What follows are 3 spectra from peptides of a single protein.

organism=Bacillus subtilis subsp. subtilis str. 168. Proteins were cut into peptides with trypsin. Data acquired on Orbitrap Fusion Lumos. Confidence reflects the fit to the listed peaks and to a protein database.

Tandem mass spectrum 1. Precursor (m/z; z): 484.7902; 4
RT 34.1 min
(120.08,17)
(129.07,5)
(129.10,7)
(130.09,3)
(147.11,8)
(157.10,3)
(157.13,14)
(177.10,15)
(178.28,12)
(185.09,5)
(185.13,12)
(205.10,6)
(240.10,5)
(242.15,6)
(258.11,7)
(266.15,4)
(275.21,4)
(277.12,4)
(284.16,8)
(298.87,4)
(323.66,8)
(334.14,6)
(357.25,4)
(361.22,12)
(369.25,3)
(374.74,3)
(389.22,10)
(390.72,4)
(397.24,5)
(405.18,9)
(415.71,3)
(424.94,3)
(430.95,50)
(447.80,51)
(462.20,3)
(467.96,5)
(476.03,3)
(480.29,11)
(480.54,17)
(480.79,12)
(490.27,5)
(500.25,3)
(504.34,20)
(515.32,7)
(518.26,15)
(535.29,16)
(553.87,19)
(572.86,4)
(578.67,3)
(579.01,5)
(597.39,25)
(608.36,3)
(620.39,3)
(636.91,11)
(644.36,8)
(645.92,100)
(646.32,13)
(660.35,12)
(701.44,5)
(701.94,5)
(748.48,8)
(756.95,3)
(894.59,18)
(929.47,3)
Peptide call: LAGFEQPSVLPGRLPVKK 99%
Interpreted peaks: 645.92 = y12 2+ | 447.80 = y8 2+ | 430.95 = y12 3+ | 597.39 = y11 2+ | 504.34 = y9 2+ | 553.87 = y10 2+ | 894.59 = y8 | 120.08 = imm(F) | 480.54 = precursor-NH3 4+ | 177.10 = int GF-CO | 518.26 = b5 | 157.13 = a2 | 646.32 = b6 | 185.13 = b2 | 480.79 = precursor-NH3 4+ 13C | 361.22 = a4 | 636.91 = y12-H2O 2+ | 480.29 = precursor-H2O 4+ | 389.22 = b4 | 405.18 = int FEQ | 284.16 = int PSV | 147.11 = y1 | 129.10 = y1-H2O | 258.11 = int EQ | 334.14 = int GFE | 205.10 = int GF | 242.15 = b3 | 129.07 = int AG | 490.27 = a5 | 240.10 = int EQ-H2O | 701.94 = y13-NH3 2+ 13C | 185.09 = int PS | 701.44 = y13-NH3 2+ | 397.24 = int PSVL | 266.15 = int PSV-H2O | 357.25 = y3-NH3 | 275.21 = y2 | 277.12 = int FE | 298.87 = y8 3+ | 130.09 = y1-NH3 | 462.20 = int GFEQ | 500.25 = b5-H2O | 620.39 = int PGRLPV | 157.10 = int PS-CO | 608.36 = y17 3+ | 929.47 = b9

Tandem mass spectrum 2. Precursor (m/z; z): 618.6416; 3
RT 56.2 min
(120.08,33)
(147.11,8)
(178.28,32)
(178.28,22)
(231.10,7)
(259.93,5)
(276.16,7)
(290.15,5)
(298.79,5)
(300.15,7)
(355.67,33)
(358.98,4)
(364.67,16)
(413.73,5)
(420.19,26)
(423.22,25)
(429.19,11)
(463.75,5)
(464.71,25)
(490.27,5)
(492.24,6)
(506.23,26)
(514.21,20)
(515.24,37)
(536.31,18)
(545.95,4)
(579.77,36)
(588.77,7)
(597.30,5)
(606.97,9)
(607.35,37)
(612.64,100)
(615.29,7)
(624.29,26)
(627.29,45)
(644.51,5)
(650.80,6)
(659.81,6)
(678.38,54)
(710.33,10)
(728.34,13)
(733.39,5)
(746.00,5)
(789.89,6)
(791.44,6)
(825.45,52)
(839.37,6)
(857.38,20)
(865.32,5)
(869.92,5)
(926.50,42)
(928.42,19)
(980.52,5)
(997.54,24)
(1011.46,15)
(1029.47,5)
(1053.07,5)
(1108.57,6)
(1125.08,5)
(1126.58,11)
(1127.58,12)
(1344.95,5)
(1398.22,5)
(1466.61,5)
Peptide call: HM[+15.9949]TQITEATFAALFEK 99%
Interpreted peaks: 612.64 = precursor-H2O 3+ | 678.38 = y6 | 825.45 = y7 | 627.29 = b5 | 926.50 = y8 | 607.35 = y5 | 515.24 = b9 2+ | 579.77 = b10-H2O 2+ | 355.67 = b6-H2O 2+ | 120.08 = imm(F) | 624.29 = b11 2+ | 506.23 = b9-H2O 2+ | 420.19 = b7-H2O 2+ | 423.22 = y3 | 464.71 = b8 2+ | 997.54 = y9 | 514.21 = b4 | 857.38 = b7 | 928.42 = b8 | 536.31 = y4 | 364.67 = b6 2+ | 1011.46 = b9-H2O | 728.34 = b6 | 1127.58 = y10 13C | 1126.58 = y10 | 429.19 = b7 2+ | 710.33 = b6-H2O | 147.11 = y1 | 615.29 = b11-H2O 2+ | 231.10 = int TE | 588.77 = b10 2+ | 276.16 = y2 | 659.81 = b12 2+ | 839.37 = b7-H2O | 650.80 = b12-H2O 2+ | 1108.57 = y10-H2O | 789.89 = b14 2+ | 490.27 = y9-H2O 2+ | 290.15 = int FAA | 1029.47 = b9 | 463.75 = y8 2+

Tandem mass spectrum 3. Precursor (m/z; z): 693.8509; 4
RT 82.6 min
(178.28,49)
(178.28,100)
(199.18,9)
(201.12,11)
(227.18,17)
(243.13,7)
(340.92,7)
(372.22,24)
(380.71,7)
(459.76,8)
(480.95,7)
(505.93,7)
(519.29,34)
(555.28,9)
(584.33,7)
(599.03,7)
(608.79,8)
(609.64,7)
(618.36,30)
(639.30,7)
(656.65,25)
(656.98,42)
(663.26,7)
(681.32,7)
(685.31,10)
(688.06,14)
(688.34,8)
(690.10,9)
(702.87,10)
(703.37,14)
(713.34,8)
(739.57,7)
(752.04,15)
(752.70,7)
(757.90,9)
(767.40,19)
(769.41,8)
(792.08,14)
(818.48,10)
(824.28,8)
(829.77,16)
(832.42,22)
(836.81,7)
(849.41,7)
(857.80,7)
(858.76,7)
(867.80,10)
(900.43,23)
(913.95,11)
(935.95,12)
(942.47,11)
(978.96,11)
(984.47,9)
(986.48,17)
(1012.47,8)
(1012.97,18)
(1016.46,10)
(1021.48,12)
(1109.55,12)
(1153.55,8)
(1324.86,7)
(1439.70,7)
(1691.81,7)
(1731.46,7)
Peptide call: ILLEDFASGYMQAEKEESLVFPQK 99%
Interpreted peaks: 519.29 = y4 | 618.36 = y5 | 372.22 = y3 | 832.42 = y14 2+ | 1012.97 = b18-H2O 2+ 13C | 227.18 = b2 | 703.37 = y12 2+ 13C | 1109.55 = b10 | 1021.48 = b18 2+ | 942.47 = y16 2+ | 913.95 = y15 2+ | 702.87 = y12 2+ | 818.48 = y7 | 199.18 = a2 | 757.90 = y13-H2O 2+ | 555.28 = y14 3+ | 1012.47 = b18-H2O 2+ | 609.64 = y15 3+ | 584.33 = b5 | 849.41 = y22 3+

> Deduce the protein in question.
Surfactin synthase subunit 2 (srfAB, Q04747).